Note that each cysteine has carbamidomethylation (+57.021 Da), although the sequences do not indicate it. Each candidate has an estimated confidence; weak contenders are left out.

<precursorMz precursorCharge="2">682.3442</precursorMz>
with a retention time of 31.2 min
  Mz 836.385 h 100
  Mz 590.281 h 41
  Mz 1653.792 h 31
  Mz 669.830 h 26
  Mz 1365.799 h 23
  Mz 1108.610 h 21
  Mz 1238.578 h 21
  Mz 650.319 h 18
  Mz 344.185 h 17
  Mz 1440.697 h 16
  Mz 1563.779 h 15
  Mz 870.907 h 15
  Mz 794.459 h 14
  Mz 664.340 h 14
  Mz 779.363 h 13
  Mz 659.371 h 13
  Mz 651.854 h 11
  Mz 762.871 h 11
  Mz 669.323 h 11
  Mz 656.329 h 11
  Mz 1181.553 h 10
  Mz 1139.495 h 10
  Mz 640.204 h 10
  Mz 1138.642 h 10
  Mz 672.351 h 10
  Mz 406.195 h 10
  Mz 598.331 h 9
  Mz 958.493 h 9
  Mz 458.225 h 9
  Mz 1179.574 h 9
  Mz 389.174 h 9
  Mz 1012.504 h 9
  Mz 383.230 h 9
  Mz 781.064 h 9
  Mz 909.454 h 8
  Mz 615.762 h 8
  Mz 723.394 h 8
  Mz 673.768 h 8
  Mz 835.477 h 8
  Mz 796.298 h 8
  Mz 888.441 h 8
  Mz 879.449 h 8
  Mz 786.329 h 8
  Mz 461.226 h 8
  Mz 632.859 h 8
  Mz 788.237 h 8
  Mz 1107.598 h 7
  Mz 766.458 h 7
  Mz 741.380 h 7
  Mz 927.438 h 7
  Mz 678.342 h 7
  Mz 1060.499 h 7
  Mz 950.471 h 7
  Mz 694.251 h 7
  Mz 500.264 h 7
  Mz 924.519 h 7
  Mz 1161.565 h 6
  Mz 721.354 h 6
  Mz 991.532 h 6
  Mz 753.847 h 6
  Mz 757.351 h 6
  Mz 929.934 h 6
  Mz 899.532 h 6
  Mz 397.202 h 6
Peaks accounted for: 406.195 (y4) | 650.319 (y6 +LM) | 779.363 (y7 +E) | 836.385 (y8 +G) | 590.281 (y11^2 +TEL) | 958.493 (b9) | 1060.499 (y10-H2O) | 344.185 (int. ITE)
Ranked matches:
1. AITELGELMDSGK | probable
Modifications: none; Calculated mass: 1362.6701 Da; Error: +2.8 ppm; Share of listed intensity explained: 27%; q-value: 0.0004; Observed mass: 1362.674 Da; Residues whose order the peaks leave open: A1-I2, T3-L5, L8-M9, D10-K13

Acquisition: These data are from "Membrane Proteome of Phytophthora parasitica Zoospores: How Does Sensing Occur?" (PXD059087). The origin of the sample is Phytophthora nicotianae. Sample conditions: material: zoospore flagella membrane fraction; time: zoospore stage; medium: V8 liquid medium, then 2% water agar for 7 days, zoospores released in water; extract: membrane-enriched (Mem-PER), SDS-PAGE gel band in-gel tryptic digest. Digestion enzyme: trypsin. Instrument = timsTOF Pro.